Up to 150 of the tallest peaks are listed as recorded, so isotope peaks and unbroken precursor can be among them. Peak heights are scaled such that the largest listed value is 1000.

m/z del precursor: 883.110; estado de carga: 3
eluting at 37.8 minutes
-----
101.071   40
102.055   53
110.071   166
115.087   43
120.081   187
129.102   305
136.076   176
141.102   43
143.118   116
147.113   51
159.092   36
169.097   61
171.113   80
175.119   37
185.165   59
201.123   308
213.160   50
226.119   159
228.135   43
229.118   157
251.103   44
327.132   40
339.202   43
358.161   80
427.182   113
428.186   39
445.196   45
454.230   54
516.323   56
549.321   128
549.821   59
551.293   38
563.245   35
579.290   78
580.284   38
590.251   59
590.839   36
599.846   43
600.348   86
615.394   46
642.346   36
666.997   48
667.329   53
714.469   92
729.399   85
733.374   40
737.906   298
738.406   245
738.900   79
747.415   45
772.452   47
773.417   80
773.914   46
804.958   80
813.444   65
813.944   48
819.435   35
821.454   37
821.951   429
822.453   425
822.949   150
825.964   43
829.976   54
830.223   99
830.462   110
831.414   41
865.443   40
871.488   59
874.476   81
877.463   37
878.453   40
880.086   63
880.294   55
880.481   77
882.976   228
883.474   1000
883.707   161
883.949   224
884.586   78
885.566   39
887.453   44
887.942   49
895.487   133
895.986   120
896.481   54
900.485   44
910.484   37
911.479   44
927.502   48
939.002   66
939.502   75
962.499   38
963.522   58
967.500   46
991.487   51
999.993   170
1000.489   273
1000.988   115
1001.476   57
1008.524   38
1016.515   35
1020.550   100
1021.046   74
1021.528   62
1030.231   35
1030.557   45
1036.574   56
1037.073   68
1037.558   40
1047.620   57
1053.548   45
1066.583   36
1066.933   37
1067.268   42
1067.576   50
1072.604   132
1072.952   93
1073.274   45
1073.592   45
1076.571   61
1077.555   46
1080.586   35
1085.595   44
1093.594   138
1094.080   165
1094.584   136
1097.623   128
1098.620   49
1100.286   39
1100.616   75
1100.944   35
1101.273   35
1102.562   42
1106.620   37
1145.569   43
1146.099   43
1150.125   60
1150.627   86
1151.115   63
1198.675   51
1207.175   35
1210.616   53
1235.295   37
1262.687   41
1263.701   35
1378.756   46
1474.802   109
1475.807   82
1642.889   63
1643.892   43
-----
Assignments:
y1+ +K: 147.113
y4+ +NVR: 516.323
y5+ +V: 615.394
y6+ +V: 714.469
y9+ +YGI: 1047.620
y13+: 1474.802
y13++: 737.906
y14++ +A: 773.417
y15+ +P: 1642.889
y15++: 821.951
y16++ +F: 895.487
y17++ +S: 939.002
y20++ +SYY: 1145.569
b2+ +DI: 229.118
b3+ +E: 358.161
b4+ +S: 445.196
y1-H2O+: 129.102
y13-NH3++: 729.399
y15-NH3++: 813.444
b4-H2O+: 427.182
b5-H2O+: 590.251
a2+: 201.123
internal-PDN: 327.132
immonium E: 102.055
immonium F: 120.081
immonium Y: 136.076
b4-H2O+ isotope: 428.186
y13++ isotope: 738.406
y14++ isotope: 773.914
y15-NH3++ isotope: 813.944
y15++ isotope: 822.453
y15++ 2nd isotope: 822.949
y16++ isotope: 895.986
y16++ 2nd isotope: 896.481
y17++ isotope: 939.502
y13+ isotope: 1475.807
y15+ isotope: 1643.892
Interpretation: DIESYYSFPAPDNTYGIVVNVRK
Confidence: very strong, 99%
Theoretical neutral mass: 2646.2966 Da | Intensity explained: 35% | Bonds covered: 13 of 22 | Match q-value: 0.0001 | Species: Akkermansia muciniphila | Precursor neutral mass: 2646.308 Da

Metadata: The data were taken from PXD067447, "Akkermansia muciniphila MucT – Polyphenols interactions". The specimen is from Akkermansia muciniphila ATCC BAA-835. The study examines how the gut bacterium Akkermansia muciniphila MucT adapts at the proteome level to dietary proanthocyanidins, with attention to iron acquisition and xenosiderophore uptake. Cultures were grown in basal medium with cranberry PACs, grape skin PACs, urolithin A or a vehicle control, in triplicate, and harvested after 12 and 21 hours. The sample: strain: MucT (ATCC BAA-835); material: cells; medium: basal medium; treatment: vehicle control; time: 12 h. Proteolysis was carried out with trypsin. Fragmentation: HCD; instrument: Orbitrap Exploris 480.